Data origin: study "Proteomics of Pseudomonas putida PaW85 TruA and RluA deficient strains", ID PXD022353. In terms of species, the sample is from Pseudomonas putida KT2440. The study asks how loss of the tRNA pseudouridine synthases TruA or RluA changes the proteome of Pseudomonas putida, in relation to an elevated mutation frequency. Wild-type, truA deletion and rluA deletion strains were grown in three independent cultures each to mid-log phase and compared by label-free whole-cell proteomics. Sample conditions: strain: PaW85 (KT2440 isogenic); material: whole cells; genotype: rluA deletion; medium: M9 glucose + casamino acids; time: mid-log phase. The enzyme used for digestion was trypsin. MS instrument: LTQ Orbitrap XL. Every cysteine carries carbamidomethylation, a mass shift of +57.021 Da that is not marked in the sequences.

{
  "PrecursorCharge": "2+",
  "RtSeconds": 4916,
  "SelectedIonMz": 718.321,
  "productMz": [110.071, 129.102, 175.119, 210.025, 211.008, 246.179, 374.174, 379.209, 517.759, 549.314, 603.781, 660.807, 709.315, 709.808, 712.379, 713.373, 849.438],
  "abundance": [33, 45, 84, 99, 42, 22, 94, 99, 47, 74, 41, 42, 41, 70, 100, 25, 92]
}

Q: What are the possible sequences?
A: DNGDGQHYAVGFR 99%

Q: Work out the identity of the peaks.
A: y1 (175.119), y3 (379.209), y5 (549.314), y6 (712.379), y7 (849.438), y9²⁺ (517.759), y11²⁺ (603.781), y12²⁺ (660.807), parent-H2O²⁺ (709.315), parent-NH3²⁺ (709.808), H immonium (110.071)